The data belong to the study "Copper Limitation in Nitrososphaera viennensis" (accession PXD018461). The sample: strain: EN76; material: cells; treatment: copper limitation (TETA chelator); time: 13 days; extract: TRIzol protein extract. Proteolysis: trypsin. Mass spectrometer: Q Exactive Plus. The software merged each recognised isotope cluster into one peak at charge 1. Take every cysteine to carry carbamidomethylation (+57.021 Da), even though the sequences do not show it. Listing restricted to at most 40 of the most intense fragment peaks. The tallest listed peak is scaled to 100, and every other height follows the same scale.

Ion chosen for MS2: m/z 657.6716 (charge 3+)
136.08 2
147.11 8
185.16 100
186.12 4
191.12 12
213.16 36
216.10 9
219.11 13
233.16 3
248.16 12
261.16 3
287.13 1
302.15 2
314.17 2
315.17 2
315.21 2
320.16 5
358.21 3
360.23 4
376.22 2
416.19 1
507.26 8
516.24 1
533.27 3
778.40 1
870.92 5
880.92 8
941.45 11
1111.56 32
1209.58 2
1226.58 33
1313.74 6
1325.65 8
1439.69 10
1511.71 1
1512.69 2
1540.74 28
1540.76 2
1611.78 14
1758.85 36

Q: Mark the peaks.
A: {"y1 +K": 147.11, "y2 +T": 248.16, "y3 +Q": 376.22, "y4 +M": 507.26, "y6 +RD": 778.40, "y7 +Y": 941.45, "y9 +GI": 1111.56, "y10 +D": 1226.58, "y11 +V": 1325.65, "y12 +N": 1439.69, "y13 +T": 1540.74, "y14 +A": 1611.78, "y15 +F": 1758.85, "b2 +VI": 213.16, "b3 +F": 360.23, "y3-H2O": 358.21, "y15-H2O^2+": 870.92, "a2": 185.16, "int FA-CO": 191.12, "int TN": 216.10, "int FA": 219.11, "int IF-CO": 233.16, "int IF": 261.16, "int ATN": 287.13, "int FAT-H2O": 302.15, "int TNV": 315.17, "int FAT": 320.16, "Imm-Y": 136.08}

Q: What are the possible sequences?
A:
1) VIFATNVDGIYRDMQTK [near certain, 99%]

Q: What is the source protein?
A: Isopentenyl phosphate kinase (NVIE_008070, A0A060HED0), residues 166 to 182.